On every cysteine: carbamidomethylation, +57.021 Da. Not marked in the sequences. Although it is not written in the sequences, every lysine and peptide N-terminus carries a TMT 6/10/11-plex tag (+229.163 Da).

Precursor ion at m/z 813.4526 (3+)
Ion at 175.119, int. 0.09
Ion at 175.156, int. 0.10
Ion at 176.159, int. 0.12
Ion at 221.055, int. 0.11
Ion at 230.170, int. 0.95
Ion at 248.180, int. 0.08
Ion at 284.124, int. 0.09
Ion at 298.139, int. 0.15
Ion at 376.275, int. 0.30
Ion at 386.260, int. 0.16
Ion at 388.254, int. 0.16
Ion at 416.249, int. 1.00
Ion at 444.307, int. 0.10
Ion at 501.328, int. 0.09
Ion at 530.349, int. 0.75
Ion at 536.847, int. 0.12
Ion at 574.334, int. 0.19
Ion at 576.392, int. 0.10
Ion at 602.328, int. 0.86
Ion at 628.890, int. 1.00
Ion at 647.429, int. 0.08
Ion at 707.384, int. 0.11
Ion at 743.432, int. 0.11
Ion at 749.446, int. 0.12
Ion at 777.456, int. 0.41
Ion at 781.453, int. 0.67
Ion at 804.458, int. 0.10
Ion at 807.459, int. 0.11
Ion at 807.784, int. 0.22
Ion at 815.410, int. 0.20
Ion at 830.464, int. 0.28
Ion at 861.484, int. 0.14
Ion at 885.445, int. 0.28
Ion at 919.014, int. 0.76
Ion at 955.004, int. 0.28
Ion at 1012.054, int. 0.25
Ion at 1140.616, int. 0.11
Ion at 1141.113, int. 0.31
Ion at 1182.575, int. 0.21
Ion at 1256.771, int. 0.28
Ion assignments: 376.275 y1 +K | 530.349 y3 +PG | 444.307 y4++ +K | 501.328 y5++ +N | 536.847 y6++ +A | 1256.771 y8 +PS | 628.890 y8++ | 777.456 y11++ +PAE | 919.014 y14++ +PDA | 1012.054 y15++ +W | 416.249 b1 +W | 602.328 b2 +W | 885.445 b5 +PDA | 1182.575 b8 +PAE | 955.004 b13++ | 804.458 y12-NH3++ | 861.484 y13-H2O++ | 388.254 a1 | 574.334 a2 | 807.784 p-NH3+++ | 284.124 int PDA | 298.139 int PAE | 230.170 cleaved tag
Candidate: WWPDAPAEPSANKPGK [99%]
Explained intensity: 75%
Cleavages seen: 9 of 15
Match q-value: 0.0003
Protein match: NADH-quinone oxidoreductase subunit B (nuoB, A0A6P1ZN19)
Residues: 166-181
Organism: Oceanidesulfovibrio marinus
Observed mass: 2437.336 Da

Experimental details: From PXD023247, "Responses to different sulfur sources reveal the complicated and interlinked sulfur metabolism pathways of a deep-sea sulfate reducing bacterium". The origin of the sample is Oceanidesulfovibrio marinus. The sample: run type: fraction series; strain: CS1; material: cells. The protease here was trypsin. The instrument in this experiment was Q Exactive Plus; ions were fragmented by HCD.